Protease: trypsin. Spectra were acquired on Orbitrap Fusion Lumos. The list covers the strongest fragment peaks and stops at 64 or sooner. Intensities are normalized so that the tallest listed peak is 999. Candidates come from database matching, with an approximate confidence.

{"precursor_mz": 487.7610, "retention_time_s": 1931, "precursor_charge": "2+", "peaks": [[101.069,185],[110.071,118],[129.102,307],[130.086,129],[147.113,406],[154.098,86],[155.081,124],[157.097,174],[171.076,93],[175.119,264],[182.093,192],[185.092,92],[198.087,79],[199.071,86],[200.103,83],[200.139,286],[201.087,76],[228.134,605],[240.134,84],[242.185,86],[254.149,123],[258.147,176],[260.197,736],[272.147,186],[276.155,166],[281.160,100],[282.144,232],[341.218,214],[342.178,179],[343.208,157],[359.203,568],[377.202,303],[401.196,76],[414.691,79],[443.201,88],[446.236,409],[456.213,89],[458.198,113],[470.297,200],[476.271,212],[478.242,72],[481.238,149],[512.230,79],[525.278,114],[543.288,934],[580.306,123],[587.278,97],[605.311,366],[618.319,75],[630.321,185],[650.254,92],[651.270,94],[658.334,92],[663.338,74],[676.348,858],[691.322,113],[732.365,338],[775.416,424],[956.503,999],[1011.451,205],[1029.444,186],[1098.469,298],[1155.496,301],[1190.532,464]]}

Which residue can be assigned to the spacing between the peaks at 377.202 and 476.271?
The difference is 99.069, which corresponds to valine (V), residue mass 99.068.

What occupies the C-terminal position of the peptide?
That is lysine (K).

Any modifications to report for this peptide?
No.

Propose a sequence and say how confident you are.
* QAVAEVTEK: 99%

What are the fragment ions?
ion	m/z
y1	147.113
y2	276.155
y3	377.202
y4	476.271
y5	605.311
y6	676.348
y7	775.416
b2	200.103
y1-H2O	129.102
y1-NH3	130.086
y2-H2O	258.147
y6-H2O	658.334
b2-H2O	182.093
b3-H2O	281.160
b3-NH3	282.144
b5-H2O	481.238
b6-H2O	580.306
Another precursor seems to contribute: QSLGHGQHGSGSGQSPSPSR (4+, m/z 487.73): y1 175.119, y3 359.203, y4 446.236, y5 543.288, y6 630.321, b13 1190.532